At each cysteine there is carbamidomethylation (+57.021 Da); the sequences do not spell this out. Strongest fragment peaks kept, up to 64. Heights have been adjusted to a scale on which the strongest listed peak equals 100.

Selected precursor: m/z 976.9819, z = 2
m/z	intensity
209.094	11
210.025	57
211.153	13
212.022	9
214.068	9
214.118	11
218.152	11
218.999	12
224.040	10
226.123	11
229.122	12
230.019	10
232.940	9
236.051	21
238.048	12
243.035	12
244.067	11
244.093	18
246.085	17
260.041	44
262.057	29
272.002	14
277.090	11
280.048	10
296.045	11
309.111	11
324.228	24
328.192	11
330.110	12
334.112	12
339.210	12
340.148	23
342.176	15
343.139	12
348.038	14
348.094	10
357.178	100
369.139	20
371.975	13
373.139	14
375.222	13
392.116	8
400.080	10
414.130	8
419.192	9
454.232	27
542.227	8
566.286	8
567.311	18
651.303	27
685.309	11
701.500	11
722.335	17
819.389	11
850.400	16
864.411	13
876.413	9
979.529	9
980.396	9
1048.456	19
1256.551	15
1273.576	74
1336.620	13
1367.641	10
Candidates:
  LDQPILPQNDSNEDNLK (90%)
Backbone bonds with an ion: 7 of 16
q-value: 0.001
Source protein: Galactose-1-phosphate uridylyltransferase (GAL7, P08431)
Position in protein: 86-102
Protein's organism: Saccharomyces cerevisiae
Residues whose order the peaks leave open: L1-D2, P7-Q8, N9-D10, S11-K17
Annotated peaks: {"y7": 819.389, "y9 +ND": 1048.456, "y11 +PQ": 1273.576, "b2 +LD": 229.122, "b3 +Q": 357.178, "b4 +P": 454.232, "b5 +I": 567.311, "y11-NH3": 1256.551, "y12-NH3++": 685.309, "b3-NH3": 340.148, "internal PIL": 324.228, "internal PQNDS": 542.227}

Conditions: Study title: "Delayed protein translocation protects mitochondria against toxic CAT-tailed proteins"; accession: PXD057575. The sample originates from Saccharomyces cerevisiae. The sample: material: cells; treatment: GFP-Trap pull-down of NS-mtGFP; medium: SLac-Ura with 0.5% galactose; time: 20 h growth; extract: on-bead tryptic digest. Protease used: trypsin. Spectrometer: impact II. Charge deconvolution was applied to those fragments whose charge was readable.